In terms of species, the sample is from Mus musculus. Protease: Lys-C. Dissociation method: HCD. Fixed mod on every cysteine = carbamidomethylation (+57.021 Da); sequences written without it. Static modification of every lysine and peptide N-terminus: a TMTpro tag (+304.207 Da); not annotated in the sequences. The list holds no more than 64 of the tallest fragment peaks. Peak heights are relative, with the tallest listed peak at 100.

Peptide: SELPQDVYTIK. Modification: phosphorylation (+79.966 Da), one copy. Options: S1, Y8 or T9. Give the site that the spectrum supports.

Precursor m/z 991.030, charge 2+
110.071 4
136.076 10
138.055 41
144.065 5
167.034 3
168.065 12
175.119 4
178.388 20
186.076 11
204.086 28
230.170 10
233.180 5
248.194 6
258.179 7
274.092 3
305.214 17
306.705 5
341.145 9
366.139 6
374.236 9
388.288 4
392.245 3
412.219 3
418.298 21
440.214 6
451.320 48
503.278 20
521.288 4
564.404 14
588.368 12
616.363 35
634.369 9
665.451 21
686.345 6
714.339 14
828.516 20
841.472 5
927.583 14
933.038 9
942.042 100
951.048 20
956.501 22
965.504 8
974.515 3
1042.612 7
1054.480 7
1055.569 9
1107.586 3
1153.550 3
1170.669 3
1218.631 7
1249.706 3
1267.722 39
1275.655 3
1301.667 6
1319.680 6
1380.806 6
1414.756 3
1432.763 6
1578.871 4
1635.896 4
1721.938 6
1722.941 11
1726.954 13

When tested against b3 at 714.339, y4 at 828.516 and y8 at 1267.722, the placement at S1 holds and the placement at Y8 does not. The assignment to S1 agrees with y3 at 665.451, y4 at 828.516 and y8 at 1267.722, while the assignment to T9 does not. Result: site S1, S(+79.97)ELPQDVYTIK.

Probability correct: 0.99
Annotation: immonium Y = 136.076, whole tag = 305.214, PQD internal = 341.145, PQDV internal = 440.214, y1 = 451.320, b2-H3PO4 = 503.278, y2 = 564.404, b3-H3PO4 = 616.363, y8++ = 634.369, y3 = 665.451, a3 = 686.345, b3 = 714.339, y4 = 828.516, b5-H3PO4 = 841.472, y5 = 927.583, prec-H3PO4++ = 942.042, b6-H3PO4 = 956.501, y6 = 1042.612, b6 = 1054.480, b7-H3PO4 = 1055.569, b7 = 1153.550, y7 = 1170.669, b8-H3PO4 = 1218.631, y8-H2O = 1249.706, y8 = 1267.722, b9-H3PO4 = 1319.680, y9 = 1380.806, b10-H3PO4 = 1432.763